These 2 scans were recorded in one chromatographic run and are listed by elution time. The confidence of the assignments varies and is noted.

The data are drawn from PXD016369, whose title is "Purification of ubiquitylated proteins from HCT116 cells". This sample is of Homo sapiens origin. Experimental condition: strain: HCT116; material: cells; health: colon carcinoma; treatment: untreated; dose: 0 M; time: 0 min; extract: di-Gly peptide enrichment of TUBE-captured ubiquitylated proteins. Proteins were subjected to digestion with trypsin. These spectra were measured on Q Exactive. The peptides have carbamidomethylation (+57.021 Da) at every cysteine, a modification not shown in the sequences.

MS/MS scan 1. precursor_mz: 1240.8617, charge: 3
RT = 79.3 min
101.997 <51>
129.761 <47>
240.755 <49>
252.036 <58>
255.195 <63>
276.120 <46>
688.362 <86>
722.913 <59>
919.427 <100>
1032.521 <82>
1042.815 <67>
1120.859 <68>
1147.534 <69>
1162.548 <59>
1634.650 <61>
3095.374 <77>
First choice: QAQQNM(ox)DPK(gg)AAEEEEEEEEEVDLACTPTDVR
Estimated confidence: 60%
Ions assigned: 688.362 -> y6, 919.427 -> y8, 1032.521 -> y9, 1147.534 -> y10

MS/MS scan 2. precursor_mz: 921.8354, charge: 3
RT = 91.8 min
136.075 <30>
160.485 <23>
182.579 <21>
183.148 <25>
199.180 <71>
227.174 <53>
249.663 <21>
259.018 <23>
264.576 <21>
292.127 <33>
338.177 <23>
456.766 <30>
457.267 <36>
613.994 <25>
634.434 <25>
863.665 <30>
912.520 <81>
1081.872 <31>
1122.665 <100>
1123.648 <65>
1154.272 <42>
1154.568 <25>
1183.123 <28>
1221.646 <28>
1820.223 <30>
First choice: K(gg)LAQQYYLVYQEPIPTAQLVQR
Estimated confidence: 60%
Ions assigned: 136.075 -> imm(Y), 456.766 -> y8^2+, 912.520 -> y8, 1122.665 -> y10, 1221.646 -> b9